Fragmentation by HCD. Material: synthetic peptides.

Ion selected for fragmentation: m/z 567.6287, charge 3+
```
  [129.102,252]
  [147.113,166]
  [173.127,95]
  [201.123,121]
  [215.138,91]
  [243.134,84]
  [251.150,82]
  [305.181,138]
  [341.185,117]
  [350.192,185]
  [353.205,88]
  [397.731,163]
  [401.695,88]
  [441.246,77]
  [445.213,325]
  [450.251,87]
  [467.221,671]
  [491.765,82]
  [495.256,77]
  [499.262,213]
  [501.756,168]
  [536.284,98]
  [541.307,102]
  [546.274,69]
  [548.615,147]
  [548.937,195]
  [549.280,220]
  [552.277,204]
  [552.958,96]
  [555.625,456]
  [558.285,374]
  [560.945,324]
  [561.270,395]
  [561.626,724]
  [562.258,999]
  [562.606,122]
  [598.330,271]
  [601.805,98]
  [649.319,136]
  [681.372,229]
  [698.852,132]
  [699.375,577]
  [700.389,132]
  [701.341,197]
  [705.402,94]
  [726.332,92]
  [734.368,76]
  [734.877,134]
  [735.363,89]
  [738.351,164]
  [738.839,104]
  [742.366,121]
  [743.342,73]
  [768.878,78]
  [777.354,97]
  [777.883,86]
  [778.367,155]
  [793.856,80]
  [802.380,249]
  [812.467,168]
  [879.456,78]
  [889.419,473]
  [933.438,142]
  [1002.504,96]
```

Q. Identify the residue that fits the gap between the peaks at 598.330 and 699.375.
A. The difference is 101.045, which corresponds to threonine (T), residue mass 101.048.

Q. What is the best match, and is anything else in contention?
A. RLNDVTISTC(+57.02)HVSAK [secure]

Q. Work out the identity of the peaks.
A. 129.102 y1-H2O+, 147.113 y1+, 201.123 y2-NH3+, 215.138 internal-TI, 305.181 y3+, 341.185 b6-H2O++, 350.192 b6++, 397.731 b7-H2O++, 401.695 y7++, 441.246 b8-H2O++, 445.213 y8++, 450.251 b8++, 491.765 b9-H2O++, 499.262 b4+, 501.756 y9++, 541.307 y5+, 552.277 y10++, 561.626 parent-H2O+++, 598.330 b5+, 601.805 y11++, 649.319 b11++, 681.372 b6-H2O+, 698.852 b12++, 699.375 b6+, 701.341 y6+, 742.366 b13++, 768.878 b14-H2O++, 777.883 b14++, 802.380 y7+, 812.467 b7+, 889.419 y8+, 1002.504 y9+

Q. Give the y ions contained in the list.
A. y1, y3, y5, y6, y7, y8, y9, y10 and y11.